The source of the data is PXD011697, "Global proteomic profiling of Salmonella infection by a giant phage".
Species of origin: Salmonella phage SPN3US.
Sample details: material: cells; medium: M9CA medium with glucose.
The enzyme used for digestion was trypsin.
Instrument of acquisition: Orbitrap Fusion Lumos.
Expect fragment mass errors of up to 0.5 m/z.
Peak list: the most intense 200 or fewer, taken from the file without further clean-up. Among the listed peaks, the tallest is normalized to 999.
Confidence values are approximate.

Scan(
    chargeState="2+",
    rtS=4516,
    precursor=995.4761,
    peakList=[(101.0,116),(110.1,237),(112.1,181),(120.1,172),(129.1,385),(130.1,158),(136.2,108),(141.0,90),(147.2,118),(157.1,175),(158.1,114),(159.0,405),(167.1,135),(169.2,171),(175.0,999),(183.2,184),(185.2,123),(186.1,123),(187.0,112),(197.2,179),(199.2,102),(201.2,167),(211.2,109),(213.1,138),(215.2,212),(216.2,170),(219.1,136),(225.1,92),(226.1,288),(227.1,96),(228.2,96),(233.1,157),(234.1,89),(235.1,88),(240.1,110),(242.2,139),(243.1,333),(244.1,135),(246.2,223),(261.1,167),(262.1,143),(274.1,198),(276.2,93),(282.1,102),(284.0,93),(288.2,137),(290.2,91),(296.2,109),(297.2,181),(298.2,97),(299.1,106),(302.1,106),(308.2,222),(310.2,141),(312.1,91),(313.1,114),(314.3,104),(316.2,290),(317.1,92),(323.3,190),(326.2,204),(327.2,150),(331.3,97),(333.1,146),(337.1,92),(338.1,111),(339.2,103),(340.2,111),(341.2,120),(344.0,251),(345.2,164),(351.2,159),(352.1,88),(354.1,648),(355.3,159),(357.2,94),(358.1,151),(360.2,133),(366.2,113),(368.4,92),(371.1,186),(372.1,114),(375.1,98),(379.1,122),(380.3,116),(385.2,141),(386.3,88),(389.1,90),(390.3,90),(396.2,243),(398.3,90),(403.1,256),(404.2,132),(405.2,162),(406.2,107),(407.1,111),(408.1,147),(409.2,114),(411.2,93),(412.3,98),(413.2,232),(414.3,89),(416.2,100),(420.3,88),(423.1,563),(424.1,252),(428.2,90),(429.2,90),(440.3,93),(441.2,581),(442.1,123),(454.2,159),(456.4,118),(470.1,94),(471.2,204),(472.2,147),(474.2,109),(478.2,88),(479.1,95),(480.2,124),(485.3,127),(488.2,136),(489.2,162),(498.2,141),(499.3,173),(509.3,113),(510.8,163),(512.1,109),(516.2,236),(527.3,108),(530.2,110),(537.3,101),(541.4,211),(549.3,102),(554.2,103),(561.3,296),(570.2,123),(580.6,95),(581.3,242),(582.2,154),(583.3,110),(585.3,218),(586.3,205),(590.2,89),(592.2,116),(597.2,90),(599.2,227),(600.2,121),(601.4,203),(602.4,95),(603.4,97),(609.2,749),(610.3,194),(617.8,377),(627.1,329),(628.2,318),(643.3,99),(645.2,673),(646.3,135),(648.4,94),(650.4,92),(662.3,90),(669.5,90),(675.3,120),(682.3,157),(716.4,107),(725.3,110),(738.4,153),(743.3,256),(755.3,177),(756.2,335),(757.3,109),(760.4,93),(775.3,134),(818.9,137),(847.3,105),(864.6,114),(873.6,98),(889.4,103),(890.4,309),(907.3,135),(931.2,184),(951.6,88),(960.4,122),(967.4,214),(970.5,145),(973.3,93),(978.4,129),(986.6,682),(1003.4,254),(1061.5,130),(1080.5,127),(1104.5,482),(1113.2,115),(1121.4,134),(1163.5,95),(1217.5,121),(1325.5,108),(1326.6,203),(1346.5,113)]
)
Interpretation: (-17.03)-QNQSWEITLFDEQGRR
Match confidence: near certain, 99%
Modifications: cyclisation to pyroglutamate on the N-terminus; Chemical formula: C86H128N26O29; Monoisotopic mass: 1988.9341 Da; Matched intensity: 26%; Bond coverage: 14 of 15; Neutral mass: 1988.938 Da; Residues whose order the peaks leave open: Q13-G14
Peak annotations: 112.1 [b1], 120.1 [imm. F], 159.0 [imm. W], 175.0 [y1], 226.1 [b2], 331.3 [y2], 337.1 [b3-NH3], 354.1 [b3], 355.3 [b3 isotope], 423.1 [b4-H2O], 441.2 [b4], 442.1 [b4 isotope], 516.2 [y4], 599.2 [a5], 609.2 [b5-H2O], 617.8 [y10^2], 627.1 [b5], 645.2 [y5], 646.3 [y5 isotope], 756.2 [b6], 757.3 [b6 isotope], 760.4 [y6], 907.3 [y7], 970.5 [b8], 986.6 [p-H2O^2], 1121.4 [y9]